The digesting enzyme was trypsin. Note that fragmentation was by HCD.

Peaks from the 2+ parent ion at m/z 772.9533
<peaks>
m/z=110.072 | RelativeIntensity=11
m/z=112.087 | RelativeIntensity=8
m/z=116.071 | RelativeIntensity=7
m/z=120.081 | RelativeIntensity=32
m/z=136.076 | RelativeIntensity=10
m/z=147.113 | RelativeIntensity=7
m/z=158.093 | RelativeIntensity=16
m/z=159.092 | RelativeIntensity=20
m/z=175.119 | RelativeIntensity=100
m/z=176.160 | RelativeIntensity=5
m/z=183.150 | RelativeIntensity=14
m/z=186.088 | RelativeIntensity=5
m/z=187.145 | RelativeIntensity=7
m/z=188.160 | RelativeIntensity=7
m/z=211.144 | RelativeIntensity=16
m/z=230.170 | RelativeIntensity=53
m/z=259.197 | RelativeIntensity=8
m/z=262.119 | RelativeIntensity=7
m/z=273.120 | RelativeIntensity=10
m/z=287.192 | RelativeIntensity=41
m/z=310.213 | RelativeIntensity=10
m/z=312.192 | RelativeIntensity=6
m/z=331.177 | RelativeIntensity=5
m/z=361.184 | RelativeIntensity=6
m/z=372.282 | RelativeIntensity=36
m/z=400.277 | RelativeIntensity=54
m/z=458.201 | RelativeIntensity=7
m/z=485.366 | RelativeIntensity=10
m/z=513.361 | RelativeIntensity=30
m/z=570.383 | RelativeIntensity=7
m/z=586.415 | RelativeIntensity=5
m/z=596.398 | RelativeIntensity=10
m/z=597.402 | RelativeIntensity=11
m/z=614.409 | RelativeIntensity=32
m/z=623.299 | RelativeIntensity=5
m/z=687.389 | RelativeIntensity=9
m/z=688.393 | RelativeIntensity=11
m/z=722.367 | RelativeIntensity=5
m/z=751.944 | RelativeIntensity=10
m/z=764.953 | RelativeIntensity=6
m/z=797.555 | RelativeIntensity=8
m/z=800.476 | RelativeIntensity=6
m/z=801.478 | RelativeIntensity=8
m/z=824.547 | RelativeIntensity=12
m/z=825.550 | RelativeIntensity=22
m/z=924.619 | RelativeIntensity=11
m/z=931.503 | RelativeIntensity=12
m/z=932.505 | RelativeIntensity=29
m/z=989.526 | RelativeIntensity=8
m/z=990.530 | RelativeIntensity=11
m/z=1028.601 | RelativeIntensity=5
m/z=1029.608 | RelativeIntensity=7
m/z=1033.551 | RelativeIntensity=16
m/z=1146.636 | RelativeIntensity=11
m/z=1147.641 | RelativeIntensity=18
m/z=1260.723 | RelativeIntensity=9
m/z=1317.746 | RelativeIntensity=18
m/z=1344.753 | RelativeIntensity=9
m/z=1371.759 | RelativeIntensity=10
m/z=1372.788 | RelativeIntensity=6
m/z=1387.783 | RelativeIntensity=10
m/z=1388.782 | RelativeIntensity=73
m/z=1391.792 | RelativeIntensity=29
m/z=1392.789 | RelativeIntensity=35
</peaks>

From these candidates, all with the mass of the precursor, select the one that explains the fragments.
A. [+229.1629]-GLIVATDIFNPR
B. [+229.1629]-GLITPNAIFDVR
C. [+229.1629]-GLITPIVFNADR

It's C: [+229.1629]-GLITPIVFNADR. b and y ions matched in the spectrum: 4 for A, 6 for B and 8 for C.

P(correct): 99%
Labelled peaks: 112.087 immonium R-NH3; 120.081 immonium F; 158.093 y1-NH3; 175.119 y1; 230.170 cleaved tag; 259.197 a1; 273.120 y2-NH3; 287.192 b1; 310.213 int. PIV; 312.192 int. ITP; 361.184 y3; 372.282 a2; 400.277 b2; 458.201 y4-NH3; 485.366 a3; 513.361 b3; 586.415 a4; 596.398 b4-H2O; 614.409 b4; 824.547 b6; 931.503 y8